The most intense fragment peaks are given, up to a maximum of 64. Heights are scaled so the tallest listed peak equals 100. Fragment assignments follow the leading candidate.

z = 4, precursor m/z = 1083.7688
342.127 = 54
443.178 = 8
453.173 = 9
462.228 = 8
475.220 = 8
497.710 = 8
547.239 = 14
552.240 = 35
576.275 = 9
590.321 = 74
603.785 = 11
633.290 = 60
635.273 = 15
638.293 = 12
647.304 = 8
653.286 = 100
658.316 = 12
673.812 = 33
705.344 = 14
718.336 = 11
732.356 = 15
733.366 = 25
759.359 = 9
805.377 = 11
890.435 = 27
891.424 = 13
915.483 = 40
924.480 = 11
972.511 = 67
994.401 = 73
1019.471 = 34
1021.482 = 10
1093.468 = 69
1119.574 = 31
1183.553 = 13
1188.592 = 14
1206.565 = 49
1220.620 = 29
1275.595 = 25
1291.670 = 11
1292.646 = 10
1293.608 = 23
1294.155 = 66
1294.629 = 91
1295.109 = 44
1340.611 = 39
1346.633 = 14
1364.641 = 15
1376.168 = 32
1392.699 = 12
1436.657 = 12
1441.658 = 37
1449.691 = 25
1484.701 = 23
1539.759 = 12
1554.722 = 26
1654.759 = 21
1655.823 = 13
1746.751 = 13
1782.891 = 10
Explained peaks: 590.321 -> y5, 705.344 -> y6 +D, 915.483 -> y8 +PL, 972.511 -> y9 +G, 1119.574 -> y10 +F, 1220.620 -> y11 +T, 1291.670 -> y12 +A, 1392.699 -> y13 +T, 1539.759 -> y14 +F, 1782.891 -> y16 +KD, 1294.155 -> y23(2+), 1484.701 -> y26(2+) +AM[Oxidation]Y, 453.173 -> b4, 552.240 -> b5 +V, 653.286 -> b6 +T, 994.401 -> b9 +PED, 497.710 -> b9(2+), 1093.468 -> b10 +V, 547.239 -> b10(2+), 1206.565 -> b11 +L, 603.785 -> b11(2+), 1293.608 -> b12 +S, 647.304 -> b12(2+), 1364.641 -> b13 +A, 718.336 -> b14(2+) +A, 1275.595 -> b23(2+), 1554.722 -> y28-H2O(2+), 635.273 -> b6-H2O, 638.293 -> b12-H2O(2+), 1346.633 -> b13-H2O, 673.812 -> b13-H2O(2+), 342.127 -> PED internal, 443.178 -> TPED internal, 475.220 -> YPDV internal, 658.316 -> PDVFAQ internal
Candidate: HGEEVTPEDVLSAAM[Oxidation]YPDVFAQFKDFTATFGPLDSLNTR [secure]
Mods: oxidation on M15 | Calculated monoisotopic mass: 4331.0369 Da | Precursor error: +2.1 ppm | Backbone bonds with an ion: 20 of 38 | Precursor neutral mass: 4331.046 Da | Stretches of unproven order: H1-E4, P7-D9, M15-Y16, P17-F23, K24-D25, P32-L33, S35-R39

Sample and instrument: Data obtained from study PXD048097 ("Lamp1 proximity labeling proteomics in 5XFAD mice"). The biological material was derived from Mus musculus. Digest: trypsin. Fragmentation: HCD; instrument: Q Exactive.